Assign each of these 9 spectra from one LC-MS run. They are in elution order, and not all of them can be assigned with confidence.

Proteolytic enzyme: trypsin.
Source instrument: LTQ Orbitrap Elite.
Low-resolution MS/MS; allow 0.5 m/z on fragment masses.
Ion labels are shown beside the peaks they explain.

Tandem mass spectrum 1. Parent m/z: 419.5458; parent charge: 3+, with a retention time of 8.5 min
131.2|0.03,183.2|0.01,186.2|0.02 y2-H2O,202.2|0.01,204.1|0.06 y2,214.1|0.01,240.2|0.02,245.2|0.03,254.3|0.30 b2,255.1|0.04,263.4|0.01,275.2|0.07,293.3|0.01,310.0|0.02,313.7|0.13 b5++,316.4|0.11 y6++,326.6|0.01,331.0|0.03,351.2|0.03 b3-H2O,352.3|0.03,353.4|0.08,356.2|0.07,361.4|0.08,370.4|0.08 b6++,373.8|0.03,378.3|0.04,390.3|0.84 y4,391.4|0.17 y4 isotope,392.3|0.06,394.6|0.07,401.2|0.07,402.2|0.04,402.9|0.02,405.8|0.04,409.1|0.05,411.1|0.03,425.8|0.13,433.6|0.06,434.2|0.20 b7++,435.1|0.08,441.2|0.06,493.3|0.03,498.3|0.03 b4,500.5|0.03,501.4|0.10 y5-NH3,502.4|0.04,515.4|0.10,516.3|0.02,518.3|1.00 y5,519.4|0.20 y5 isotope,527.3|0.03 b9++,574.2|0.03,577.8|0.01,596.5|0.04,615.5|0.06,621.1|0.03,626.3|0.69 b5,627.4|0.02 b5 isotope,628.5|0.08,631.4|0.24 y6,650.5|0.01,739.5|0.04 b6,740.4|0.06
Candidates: {"RPDQ[+0.9840]QLQGEGK": "80%", "RPDQQ[+0.9840]LQGEGK": "15%"}
The peaks do not settle the modification site.

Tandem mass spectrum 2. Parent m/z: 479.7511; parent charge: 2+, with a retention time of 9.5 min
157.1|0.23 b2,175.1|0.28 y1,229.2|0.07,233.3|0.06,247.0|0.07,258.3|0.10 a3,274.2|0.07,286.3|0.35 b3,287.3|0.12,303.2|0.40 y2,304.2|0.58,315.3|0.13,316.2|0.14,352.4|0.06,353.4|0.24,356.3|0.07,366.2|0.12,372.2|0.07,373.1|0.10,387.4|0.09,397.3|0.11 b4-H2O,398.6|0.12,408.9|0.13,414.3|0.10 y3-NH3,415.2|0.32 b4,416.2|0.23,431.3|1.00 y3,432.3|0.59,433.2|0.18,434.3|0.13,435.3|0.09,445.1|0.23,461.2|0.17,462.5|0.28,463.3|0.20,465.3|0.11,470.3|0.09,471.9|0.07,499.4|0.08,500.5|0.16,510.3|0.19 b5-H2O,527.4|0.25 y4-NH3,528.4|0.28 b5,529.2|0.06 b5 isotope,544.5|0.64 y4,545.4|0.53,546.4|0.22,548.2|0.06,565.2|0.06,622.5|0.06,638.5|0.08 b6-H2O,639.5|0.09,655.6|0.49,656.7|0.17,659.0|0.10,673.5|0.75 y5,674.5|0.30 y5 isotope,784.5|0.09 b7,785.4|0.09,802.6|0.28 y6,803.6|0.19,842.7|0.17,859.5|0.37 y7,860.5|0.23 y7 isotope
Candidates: {"VGEQ[+0.9840]LQQR": "45%", "VGEQLQ[+0.9840]QR": "25%", "VGEQLQQ[+0.9840]R": "25%"}
The peaks do not settle the modification site.

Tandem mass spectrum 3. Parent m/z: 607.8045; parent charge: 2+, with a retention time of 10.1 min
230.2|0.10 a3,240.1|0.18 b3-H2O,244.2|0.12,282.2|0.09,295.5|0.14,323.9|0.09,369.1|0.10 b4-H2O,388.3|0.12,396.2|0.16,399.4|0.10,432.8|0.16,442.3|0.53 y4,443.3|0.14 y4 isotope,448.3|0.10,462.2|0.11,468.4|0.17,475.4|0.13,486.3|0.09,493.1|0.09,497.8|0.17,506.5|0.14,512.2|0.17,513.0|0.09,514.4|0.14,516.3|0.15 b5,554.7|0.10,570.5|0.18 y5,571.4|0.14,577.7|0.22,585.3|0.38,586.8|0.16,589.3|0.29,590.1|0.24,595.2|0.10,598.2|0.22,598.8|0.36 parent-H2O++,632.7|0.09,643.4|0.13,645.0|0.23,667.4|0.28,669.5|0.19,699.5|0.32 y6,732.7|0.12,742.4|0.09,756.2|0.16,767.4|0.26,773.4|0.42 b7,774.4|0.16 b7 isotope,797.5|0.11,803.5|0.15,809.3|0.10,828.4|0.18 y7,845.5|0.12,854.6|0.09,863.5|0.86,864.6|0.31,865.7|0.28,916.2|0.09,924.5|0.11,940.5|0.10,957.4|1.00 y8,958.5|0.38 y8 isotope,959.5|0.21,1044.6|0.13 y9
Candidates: {"AVSEEQ[+0.9840]QPGLR": "65%", "AVSEEQQ[+0.9840]PGLR": "30%"}
The peaks do not settle the modification site.

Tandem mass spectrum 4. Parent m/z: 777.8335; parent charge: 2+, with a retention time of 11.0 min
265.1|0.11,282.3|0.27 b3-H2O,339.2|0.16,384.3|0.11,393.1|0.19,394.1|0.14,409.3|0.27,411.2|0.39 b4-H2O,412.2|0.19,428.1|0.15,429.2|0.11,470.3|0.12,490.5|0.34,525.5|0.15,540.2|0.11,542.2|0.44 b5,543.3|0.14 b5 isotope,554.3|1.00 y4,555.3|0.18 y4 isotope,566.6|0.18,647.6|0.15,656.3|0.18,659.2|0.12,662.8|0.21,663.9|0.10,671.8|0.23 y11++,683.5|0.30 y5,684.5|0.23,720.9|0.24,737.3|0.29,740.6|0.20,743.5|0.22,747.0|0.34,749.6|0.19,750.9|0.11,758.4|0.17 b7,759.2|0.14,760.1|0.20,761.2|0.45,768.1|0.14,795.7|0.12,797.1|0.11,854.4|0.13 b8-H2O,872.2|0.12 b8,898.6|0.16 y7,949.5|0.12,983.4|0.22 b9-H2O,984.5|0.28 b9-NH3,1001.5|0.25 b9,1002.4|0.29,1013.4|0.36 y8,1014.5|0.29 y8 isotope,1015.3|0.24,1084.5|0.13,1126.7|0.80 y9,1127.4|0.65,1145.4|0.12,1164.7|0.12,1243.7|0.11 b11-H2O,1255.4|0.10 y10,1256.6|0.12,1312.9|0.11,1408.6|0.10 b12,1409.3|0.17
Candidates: {"DPSQ[+0.9840]IDTNEPYM[+15.9949]K": "95%"}
Elemental formula: C65H99N15O27S
Calculated mass: 1553.6556 Da
Mass error: -2.0 ppm
Bonds covered: 9 of 12

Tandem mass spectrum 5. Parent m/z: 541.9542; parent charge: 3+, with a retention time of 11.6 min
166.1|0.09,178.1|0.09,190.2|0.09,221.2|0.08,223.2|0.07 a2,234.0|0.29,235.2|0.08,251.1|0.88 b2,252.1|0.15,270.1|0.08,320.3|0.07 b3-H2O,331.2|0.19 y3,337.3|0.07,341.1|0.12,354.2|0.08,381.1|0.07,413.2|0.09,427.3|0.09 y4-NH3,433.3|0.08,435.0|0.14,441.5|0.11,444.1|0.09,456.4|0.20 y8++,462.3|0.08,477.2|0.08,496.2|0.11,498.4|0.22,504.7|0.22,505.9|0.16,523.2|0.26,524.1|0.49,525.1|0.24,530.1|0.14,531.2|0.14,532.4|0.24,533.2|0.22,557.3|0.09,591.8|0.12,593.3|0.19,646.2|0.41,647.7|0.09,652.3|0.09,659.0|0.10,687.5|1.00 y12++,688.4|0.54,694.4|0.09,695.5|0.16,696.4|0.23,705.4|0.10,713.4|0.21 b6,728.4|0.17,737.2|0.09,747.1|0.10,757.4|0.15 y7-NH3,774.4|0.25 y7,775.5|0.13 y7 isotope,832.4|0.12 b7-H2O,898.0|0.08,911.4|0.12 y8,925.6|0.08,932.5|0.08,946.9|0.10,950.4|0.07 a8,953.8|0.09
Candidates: {"IHSEFVHQN[+0.9840]SLLAK": "85%", "IHSEFVHQ[+0.9840]NSLLAK": "10%"}
The peaks do not settle the modification site.
Elemental formula: C73H114N20O22
Calculated mass: 1622.8417 Da
Mass error: -0.5 ppm
Bonds covered: 4 of 13

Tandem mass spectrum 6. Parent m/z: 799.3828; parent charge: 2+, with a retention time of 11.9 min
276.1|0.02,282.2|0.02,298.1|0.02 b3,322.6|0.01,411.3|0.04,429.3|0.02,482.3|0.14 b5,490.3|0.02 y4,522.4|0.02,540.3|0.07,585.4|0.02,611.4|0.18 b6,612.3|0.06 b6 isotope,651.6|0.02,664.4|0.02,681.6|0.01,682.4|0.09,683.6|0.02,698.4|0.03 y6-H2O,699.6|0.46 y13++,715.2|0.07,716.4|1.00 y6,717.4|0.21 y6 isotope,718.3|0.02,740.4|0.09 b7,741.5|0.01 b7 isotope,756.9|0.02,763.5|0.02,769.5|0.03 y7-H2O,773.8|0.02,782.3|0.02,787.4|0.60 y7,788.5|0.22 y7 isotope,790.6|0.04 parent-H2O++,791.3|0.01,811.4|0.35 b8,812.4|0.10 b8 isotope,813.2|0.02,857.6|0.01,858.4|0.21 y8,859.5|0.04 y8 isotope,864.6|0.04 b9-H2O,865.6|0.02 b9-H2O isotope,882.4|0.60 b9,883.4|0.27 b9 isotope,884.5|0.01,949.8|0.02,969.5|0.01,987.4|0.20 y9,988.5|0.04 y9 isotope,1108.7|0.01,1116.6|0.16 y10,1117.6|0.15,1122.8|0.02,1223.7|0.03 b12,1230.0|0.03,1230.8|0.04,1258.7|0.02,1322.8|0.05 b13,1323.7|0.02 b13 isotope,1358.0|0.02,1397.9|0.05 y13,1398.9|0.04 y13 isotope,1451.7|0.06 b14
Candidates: {"AEPALEEAAPEDVQ[+0.9840]K": "99%"}
Elemental formula: C68H108N16O28
Calculated mass: 1596.7519 Da
Mass error: -0.5 ppm
Bonds covered: 11 of 14

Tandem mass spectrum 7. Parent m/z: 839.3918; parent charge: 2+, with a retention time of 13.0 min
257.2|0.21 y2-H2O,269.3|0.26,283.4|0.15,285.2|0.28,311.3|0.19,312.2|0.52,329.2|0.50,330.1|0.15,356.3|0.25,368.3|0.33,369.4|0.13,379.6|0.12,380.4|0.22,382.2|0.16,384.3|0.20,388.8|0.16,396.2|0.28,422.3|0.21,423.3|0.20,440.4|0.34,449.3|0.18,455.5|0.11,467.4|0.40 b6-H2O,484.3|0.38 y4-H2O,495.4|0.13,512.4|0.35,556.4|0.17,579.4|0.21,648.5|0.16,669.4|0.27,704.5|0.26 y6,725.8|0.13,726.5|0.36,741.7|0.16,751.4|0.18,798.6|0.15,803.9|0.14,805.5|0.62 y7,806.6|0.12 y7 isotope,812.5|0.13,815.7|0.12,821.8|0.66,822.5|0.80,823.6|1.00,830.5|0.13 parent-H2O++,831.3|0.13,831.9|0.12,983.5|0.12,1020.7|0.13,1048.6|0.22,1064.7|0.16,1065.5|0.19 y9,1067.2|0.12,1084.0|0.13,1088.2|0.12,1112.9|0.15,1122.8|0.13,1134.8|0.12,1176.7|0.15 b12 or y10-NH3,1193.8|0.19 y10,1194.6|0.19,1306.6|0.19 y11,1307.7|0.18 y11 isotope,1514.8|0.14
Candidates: {"GDGAALQEMTSN[+0.9840]INQK": "25%", "GDGAALQEMTSNINQ[+0.9840]K": "15%", "GDGAALQEMTSNIN[+0.9840]QK": "15%", "something else": "45%"}
The peaks do not settle the modification site.

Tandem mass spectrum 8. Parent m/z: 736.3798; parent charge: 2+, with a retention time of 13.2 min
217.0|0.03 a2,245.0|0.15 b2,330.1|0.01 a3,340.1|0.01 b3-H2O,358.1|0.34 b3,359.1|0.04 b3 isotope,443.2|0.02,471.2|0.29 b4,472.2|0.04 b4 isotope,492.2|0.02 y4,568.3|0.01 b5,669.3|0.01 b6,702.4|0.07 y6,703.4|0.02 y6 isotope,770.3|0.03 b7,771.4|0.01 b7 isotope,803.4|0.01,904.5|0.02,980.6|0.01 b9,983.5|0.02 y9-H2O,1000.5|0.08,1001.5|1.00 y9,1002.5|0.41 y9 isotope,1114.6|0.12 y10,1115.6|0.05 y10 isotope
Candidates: {"DEILPTTPISQ[+0.9840]Q[+0.9840]K": "95%"}
Elemental formula: C64H106N14O25
Calculated mass: 1470.7454 Da
Mass error: -0.2 ppm
Bonds covered: 7 of 12

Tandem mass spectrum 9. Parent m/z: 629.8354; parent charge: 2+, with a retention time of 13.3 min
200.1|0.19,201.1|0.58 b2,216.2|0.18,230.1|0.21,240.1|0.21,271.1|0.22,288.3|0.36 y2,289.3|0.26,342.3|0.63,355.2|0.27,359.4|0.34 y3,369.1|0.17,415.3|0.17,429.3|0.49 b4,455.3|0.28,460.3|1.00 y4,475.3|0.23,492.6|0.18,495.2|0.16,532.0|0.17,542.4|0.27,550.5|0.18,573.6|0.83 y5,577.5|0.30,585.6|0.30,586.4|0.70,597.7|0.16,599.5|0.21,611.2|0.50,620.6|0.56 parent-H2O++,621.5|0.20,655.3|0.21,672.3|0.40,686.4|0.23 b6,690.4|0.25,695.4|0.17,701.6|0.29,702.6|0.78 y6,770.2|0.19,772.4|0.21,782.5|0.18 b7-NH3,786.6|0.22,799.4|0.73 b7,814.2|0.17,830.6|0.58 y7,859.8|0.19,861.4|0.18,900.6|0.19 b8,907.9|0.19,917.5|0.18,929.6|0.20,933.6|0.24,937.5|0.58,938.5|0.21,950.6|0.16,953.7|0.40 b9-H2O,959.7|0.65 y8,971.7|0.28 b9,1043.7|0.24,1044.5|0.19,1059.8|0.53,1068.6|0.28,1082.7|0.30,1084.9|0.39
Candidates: {"AQ[+0.9840]VEQELTALR": "85%", "something else": "15%"}
Elemental formula: C53H91N15O20
Calculated mass: 1257.6565 Da
Mass error: -0.2 ppm
Bonds covered: 8 of 10